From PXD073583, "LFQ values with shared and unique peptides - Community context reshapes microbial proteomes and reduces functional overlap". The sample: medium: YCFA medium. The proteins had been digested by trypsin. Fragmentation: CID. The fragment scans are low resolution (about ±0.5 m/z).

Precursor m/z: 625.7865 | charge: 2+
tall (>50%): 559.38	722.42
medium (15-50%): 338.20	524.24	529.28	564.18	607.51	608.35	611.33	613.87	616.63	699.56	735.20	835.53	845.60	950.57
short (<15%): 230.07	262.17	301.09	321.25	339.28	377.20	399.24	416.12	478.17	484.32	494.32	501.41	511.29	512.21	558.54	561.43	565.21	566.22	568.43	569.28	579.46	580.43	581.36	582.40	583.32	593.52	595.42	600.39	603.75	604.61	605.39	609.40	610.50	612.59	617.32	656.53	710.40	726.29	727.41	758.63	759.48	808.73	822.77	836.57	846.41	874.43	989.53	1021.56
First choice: DNADIVVM[Oxidation]DSR, probability 0.99
Modifications: oxidation on M8
Formula: C49H83N15O21S
Explained intensity: 56%
Bond coverage: 8 of 10
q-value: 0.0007
Species: Butyrivibrio fibrisolvens
Observed mass: 1249.558 Da
Residues whose order the peaks leave open: S10-R11
Peak labels: {"230.07": "b2", "262.17": "y2", "301.09": "b3", "377.20": "y3", "399.24": "b4-NH3", "416.12": "b4", "511.29": "b5-H2O or y9(2+)", "512.21": "b5-NH3", "524.24": "y4", "529.28": "b5", "559.38": "y10-H2O(2+)", "568.43": "y10(2+)", "600.39": "a6", "611.33": "b6-NH3", "616.63": "p-H2O(2+)", "710.40": "b7-NH3", "722.42": "y6", "727.41": "b7", "835.53": "y7", "836.57": "y7+i", "874.43": "b8", "950.57": "y8", "989.53": "b9", "1021.56": "y9"}